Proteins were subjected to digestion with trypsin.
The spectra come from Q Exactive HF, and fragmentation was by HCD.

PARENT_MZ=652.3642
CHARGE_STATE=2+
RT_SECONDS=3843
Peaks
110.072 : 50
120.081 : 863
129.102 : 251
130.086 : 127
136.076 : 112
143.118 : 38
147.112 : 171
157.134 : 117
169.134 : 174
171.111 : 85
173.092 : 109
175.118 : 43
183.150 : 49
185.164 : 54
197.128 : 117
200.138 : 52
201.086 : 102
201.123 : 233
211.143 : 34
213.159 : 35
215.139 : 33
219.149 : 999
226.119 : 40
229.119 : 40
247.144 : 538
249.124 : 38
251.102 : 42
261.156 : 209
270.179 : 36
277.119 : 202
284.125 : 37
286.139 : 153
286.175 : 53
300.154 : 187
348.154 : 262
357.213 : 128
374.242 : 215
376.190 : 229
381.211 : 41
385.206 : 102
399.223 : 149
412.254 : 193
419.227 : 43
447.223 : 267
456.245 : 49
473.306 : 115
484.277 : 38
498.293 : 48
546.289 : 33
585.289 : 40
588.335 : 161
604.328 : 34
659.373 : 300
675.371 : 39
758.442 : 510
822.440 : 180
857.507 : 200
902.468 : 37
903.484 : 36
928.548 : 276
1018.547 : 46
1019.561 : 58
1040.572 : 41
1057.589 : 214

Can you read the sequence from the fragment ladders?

Precursor: m/z 652.3642; charge: 2+; neutral mass: 1302.714 Da.

The y series is read from the C-terminus and starts from water plus a proton (19.018):
y1 147.112: +128.094 = K
y2 261.156: +114.044 = N
y3 374.242: +113.086 = L/I
y4 473.306: +99.064 = V
y5 588.335: +115.029 = D
y6 659.373: +71.038 = A
y7 758.442: +99.069 = V
y8 857.507: +99.065 = V
y9 928.548: +71.041 = A
y10 1057.589: +129.041 = E
Delta mass, final y ion to intact peptide (MH+): 246.13 = a gap consistent with F + V

The b series goes from the N-terminus, and its starting value is a proton (1.007):
b2 247.144: +246.137 = a gap consistent with F + V
b3 376.190: +129.046 = E
b4 447.223: +71.033 = A
b5 546.289: +99.066 = V

Reading, N- to C-terminus: {246.137}EAVVADVLNK (unresolved stretches are given as masses). Each L may be isoleucine.

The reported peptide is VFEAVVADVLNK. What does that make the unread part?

The gap of 246.137 is VF, calculated 246.137.
Whole peptide: calculated 1302.718 Da, measured 1302.714.

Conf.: firm
Annotated peaks: imm(F) 120.081; y1-H2O 129.102; y1-NH3 130.086; int AV-CO 143.118; y1 147.112; int AV 171.111; int EA-CO 173.092; int VL-CO 185.164; int EA 201.086; int VL 213.159; a2 219.149; b2 247.144; int FE-CO 249.124; y2 261.156; int AVV 270.179; int FE 277.119; int VAD 286.139; int EAV 300.154; int FEA 348.154; y3-NH3 357.213; y3 374.242; b3 376.190; int VVAD 385.206; int EAVV 399.223; a4 419.227; b4 447.223; y4 473.306; b5 546.289; y5 588.335; y6 659.373; y7 758.442; y8 857.507; y9 928.548; y10-NH3 1040.572; y10 1057.589